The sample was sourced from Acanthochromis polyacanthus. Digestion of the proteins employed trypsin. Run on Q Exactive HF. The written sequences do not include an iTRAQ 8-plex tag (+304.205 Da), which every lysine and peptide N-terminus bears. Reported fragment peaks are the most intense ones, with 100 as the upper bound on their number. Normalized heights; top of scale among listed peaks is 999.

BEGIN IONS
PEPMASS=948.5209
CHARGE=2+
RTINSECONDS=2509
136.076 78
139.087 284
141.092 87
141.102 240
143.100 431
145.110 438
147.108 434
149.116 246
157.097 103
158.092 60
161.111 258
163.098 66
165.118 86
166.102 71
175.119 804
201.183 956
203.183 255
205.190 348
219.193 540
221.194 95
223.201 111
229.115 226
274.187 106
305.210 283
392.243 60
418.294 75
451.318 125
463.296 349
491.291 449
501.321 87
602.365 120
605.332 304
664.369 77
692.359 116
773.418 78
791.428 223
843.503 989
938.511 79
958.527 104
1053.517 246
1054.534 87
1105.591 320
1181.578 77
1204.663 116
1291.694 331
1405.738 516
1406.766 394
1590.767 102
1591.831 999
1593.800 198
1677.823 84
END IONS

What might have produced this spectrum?
WNSVFDQLTQVVR
How sure: 0.99
Could also be: none

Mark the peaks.
158.092 -> y1-NH3, 175.119 -> y1, 274.187 -> y2, 305.210 -> cleaved tag, 463.296 -> a1, 491.291 -> b1, 501.321 -> y4, 602.365 -> y5, 605.332 -> b2, 664.369 -> a3, 692.359 -> b3, 773.418 -> b4-H2O, 791.428 -> b4, 843.503 -> y7, 938.511 -> b5, 958.527 -> y8, 1053.517 -> b6, 1105.591 -> y9, 1181.578 -> b7, 1204.663 -> y10, 1291.694 -> y11, 1405.738 -> y12